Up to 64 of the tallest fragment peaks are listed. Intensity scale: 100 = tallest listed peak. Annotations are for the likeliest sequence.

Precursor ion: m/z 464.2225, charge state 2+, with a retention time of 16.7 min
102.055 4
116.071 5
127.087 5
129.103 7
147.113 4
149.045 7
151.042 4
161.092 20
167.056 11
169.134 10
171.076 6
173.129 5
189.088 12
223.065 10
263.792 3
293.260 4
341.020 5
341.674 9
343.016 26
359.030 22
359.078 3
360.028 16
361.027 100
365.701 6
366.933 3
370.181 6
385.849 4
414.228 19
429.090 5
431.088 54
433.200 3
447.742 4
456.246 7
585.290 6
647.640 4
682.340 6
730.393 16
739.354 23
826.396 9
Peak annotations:
imm E	102.055
a2	161.092
b2-H2O	171.076
b2	189.088
y6++	341.674
y7++	370.181
y4	456.246
y5	585.290
y6	682.340
y7	739.354
y8	826.396
Best candidate: TSGPESSMK[Label:2H(4)] (99%)
Calculated mass: 926.4317 Da; Precursor error: -1.4 ppm; Intensity explained: 22%; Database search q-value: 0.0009; From protein: Pogo transposable element with ZNF domain (POGZ, Q7Z3K3); Protein's organism: Homo sapiens; Residues whose order the peaks leave open: S6-K9

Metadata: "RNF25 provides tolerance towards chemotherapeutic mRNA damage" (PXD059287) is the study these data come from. Organism: Homo sapiens. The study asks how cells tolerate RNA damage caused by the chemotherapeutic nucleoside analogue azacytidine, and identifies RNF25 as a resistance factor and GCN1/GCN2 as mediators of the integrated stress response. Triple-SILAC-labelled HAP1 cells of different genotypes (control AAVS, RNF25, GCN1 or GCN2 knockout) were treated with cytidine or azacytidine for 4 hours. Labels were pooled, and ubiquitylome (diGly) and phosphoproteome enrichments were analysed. The sample: strain: HAP1; material: cells; dose: 5 µM; time: 4 hours; extract: diGly (ubiquitin remnant) peptide enrichment. Digest: trypsin. Which instrument and fragmentation? Q Exactive Plus and HCD.